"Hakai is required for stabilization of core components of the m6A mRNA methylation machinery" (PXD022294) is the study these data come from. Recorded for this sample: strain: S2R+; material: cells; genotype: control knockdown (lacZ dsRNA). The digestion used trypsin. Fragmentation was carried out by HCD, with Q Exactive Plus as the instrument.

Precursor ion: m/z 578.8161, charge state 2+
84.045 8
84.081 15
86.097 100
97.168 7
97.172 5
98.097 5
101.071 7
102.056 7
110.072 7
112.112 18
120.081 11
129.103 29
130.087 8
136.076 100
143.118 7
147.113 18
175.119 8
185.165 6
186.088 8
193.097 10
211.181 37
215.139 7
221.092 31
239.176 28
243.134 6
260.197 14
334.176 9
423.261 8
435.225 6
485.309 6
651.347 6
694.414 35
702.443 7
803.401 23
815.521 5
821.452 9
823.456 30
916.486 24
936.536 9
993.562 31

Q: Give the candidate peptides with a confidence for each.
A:
1. YGLEGTLYLK, 99%

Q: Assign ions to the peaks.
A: y1 147.11; y2 260.20; y3 423.26; y6 694.41; y7 823.46; y8 936.54; y9 993.56; b2 221.09; b3 334.18; y1-H2O 129.10; y1-NH3 130.09; a2 193.10; int TL 215.14; int LE 243.13; int GTLY 435.23; immonium E-H2O 84.05; immonium K-NH3 84.08; immonium L/I 86.10; immonium E 102.06; immonium Y 136.08